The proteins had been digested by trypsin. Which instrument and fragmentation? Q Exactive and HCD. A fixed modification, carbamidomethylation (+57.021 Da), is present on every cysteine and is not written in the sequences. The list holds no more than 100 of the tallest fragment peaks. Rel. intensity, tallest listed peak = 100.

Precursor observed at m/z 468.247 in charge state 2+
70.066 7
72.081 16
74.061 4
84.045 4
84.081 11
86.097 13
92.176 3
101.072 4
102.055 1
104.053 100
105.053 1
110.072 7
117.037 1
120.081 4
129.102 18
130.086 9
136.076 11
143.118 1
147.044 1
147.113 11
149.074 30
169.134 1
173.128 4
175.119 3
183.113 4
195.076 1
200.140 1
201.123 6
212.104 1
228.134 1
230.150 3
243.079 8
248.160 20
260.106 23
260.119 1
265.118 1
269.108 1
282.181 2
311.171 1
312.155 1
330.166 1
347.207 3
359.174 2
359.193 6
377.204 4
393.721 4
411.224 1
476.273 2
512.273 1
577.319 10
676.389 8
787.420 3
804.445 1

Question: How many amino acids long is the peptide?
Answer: A total of 8 residues.

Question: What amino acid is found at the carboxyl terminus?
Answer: Lysine, K.

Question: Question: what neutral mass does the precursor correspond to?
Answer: From (m/z − 1.00728) × 2 we get 934.479 Da.

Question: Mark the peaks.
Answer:
  147.113 y1 +K
  248.160 y2 +T
  377.204 y3 +E
  476.273 y4 +V
  577.319 y5 +T
  676.389 y6 +V
  804.445 y7 +Q
  260.106 b2 +MQ
  359.174 b3 +V
  129.102 y1-H2O
  130.086 y1-NH3
  230.150 y2-H2O
  359.193 y3-H2O
  787.420 y7-NH3
  393.721 y7-H2O^2
  243.079 b2-NH3
  173.128 internal-VT-CO
  183.113 internal-VT-H2O
  200.140 internal-QV-CO
  201.123 internal-VT
  228.134 internal-QV
  312.155 internal-TVE-H2O
  330.166 internal-TVE
  72.081 imm(V)
  74.061 imm(T)
  84.045 imm(E-H2O)
  84.081 imm(K-NH3)
  101.072 imm(Q)
  102.055 imm(E)
  104.053 imm(M)

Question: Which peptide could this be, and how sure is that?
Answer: MQVTVETK
How sure: high

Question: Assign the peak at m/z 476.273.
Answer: The peak at m/z 476.273 is y4: the last 4 residues (VETK), charge 1+.

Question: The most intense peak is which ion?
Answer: m/z 104.053 is imm(M): the immonium ion of methionine.